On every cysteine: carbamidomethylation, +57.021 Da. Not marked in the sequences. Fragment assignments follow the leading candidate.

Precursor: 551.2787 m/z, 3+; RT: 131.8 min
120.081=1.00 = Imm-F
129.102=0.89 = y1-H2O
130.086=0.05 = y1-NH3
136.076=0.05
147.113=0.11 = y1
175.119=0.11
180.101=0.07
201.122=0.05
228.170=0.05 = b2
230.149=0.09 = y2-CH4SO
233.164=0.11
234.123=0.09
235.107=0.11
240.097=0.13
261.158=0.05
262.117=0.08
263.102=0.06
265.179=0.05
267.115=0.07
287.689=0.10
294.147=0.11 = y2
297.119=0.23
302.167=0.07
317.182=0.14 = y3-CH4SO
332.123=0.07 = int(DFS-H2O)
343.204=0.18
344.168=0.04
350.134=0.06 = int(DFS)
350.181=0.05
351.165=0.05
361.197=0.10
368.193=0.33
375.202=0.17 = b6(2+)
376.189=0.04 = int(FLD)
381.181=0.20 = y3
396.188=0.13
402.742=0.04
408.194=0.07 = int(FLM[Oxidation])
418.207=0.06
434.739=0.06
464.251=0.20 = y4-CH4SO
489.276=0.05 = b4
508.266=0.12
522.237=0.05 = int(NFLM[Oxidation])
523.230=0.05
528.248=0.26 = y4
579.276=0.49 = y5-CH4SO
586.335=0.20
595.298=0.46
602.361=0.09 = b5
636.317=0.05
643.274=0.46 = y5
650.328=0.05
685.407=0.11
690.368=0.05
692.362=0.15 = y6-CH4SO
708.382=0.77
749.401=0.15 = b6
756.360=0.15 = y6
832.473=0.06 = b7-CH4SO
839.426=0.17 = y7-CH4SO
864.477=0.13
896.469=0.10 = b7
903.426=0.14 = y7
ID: VKNFLM[Oxidation]FLDFSM[Oxidation]K [0.99]
Modified residues: oxidation on M6 and oxidation on M12; Calculated monoisotopic mass: 1650.8150 Da; Error: -0.4 ppm; Share of listed intensity explained: 55%; Bonds covered: 10 of 12

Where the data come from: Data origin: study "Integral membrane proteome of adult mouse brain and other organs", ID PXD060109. The specimen is from Mus musculus. The sample: genotype: wild type; material: kidney; extract: integral membrane fraction (carbonate-extracted); time: adult. The peptides come from proteins digested with trypsin.